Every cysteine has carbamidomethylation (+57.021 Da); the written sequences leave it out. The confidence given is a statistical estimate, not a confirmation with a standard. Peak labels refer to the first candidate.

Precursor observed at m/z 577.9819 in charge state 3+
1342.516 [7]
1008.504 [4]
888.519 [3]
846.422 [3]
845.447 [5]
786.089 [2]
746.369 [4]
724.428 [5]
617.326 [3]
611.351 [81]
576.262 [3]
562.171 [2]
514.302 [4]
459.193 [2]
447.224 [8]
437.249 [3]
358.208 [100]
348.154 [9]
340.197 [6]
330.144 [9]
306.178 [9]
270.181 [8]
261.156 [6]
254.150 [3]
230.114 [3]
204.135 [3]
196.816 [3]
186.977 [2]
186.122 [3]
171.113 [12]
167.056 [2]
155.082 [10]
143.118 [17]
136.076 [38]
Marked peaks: 136.076: Y immonium, 143.118: a2, 155.082: int(PG), 171.113: b2, 186.122: y2-H2O, 204.135: y2, 254.150: int(PGV), 261.156: y3, 270.181: b3, 306.178: y7^2+, 330.144: int(PSY-H2O), 340.197: y4-H2O, 348.154: int(PSY), 358.208: y4, 447.224: int(PSYV), 514.302: y6, 611.351: y7, 724.428: y8, 746.369: b7, 845.447: b8, 1008.504: b9
Peptide: GLVEPSYVYLPGVPGGK
Probability correct: 0.99
Other candidates: -
Molecular formula: C82H126N18O23 | Theoretical neutral mass: 1730.9243 Da | Share of listed intensity explained: 90% | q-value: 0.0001 | Neutral mass: 1730.924 Da

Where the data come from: Sample origin: Verticillium dahliae JR2. For digestion, trypsin was used. Tandem mass spectra were obtained on Q Exactive HF. Charge deconvolution was applied to those fragments whose charge was readable.